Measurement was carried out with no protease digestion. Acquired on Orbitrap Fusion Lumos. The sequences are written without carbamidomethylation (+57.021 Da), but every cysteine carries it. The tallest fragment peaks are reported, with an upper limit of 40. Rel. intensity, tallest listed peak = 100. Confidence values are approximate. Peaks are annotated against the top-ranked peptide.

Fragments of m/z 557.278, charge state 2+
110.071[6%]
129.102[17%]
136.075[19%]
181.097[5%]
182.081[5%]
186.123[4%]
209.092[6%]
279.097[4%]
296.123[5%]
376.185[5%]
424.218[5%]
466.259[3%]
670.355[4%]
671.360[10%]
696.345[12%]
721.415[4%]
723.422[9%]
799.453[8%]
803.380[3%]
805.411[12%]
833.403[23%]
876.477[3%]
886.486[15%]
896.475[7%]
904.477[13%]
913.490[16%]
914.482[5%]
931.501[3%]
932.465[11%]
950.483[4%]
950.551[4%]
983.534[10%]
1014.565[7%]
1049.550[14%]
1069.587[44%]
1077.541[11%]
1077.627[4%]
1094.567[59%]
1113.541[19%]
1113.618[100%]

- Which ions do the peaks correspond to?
  110.071 H immonium; 136.075 Y immonium; 182.081 y1; 696.345 b6; 803.380 y6; 805.411 a7; 833.403 b7; 904.477 a8; 932.465 b8; 1113.541 precursor

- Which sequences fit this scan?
  #1 [-17.0265]-QAKTFHHVY, 99%